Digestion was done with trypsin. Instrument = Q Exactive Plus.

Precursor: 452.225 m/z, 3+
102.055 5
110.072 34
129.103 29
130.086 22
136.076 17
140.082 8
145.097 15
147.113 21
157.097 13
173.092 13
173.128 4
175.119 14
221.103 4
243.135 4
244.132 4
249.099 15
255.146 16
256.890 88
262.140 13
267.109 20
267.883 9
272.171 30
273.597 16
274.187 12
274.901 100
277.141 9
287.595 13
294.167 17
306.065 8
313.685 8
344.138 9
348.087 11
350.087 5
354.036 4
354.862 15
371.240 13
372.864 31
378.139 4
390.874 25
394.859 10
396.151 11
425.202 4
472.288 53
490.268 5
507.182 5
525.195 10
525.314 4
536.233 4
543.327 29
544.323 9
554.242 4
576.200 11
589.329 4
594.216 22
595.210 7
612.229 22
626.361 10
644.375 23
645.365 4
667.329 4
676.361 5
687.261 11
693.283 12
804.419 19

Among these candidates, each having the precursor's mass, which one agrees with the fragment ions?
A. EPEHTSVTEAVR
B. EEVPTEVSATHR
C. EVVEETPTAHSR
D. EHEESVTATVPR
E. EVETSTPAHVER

EHEESVTATVPR, labeled D. Matched ions (b and y): 2 for A, 1 for B, 1 for C, 10 for D and 1 for E.

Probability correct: 0.99
Fragment matches: 102.055 -> a1; 110.072 -> Imm-H; 175.119 -> y1; 249.099 -> b2-H2O; 255.146 -> y2-NH3; 267.109 -> b2; 272.171 -> y2; 313.685 -> y6-H2O++; 371.240 -> y3; 378.139 -> b3-H2O; 396.151 -> b3; 472.288 -> y4; 507.182 -> b4-H2O; 525.195 -> b4; 525.314 -> y5-H2O; 543.327 -> y5; 594.216 -> b5-H2O; 612.229 -> b5; 626.361 -> y6-H2O; 644.375 -> y6; 693.283 -> b6-H2O